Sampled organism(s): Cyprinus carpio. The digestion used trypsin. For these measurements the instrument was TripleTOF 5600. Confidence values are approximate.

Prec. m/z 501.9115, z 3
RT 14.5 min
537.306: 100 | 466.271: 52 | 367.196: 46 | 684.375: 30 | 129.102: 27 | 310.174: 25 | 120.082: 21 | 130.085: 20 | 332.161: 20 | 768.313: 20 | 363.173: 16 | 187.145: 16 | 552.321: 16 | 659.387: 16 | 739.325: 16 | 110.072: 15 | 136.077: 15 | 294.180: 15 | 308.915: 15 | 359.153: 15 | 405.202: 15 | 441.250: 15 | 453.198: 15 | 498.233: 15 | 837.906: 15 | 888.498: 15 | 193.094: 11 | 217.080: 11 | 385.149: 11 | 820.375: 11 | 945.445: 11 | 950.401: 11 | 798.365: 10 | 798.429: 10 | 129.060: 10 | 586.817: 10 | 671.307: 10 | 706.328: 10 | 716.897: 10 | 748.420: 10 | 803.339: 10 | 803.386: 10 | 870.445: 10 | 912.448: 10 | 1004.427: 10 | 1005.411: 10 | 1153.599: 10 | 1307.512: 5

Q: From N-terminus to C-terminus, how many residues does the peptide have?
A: Length: 13 residues.

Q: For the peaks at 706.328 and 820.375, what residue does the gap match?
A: The distance between the peaks is 114.047, which fits the residue mass of asparagine (N), 114.043.

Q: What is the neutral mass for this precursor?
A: Multiplying (m/z − 1.00728) by 3 gives a neutral mass of 1502.713 Da.

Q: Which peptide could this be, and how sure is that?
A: SKM[Oxidation]TQNNFAVGYK
Reliability: almost certain, 99%

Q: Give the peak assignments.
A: y_2 310.174; y_3 367.196; y_4 466.271; y_5 537.306; y_6 684.375; y_7 798.429; y_8 912.448; b_3 363.173; b_6 706.328; b_7 820.375; y_1-18 129.102; y_1-17 130.085; b_7-17 803.339; b_8-17 950.401; Imm-F 120.082; Imm-Y 136.077

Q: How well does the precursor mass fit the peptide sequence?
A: The error is -4.0 ppm relative to the theoretical m/z of 501.9135.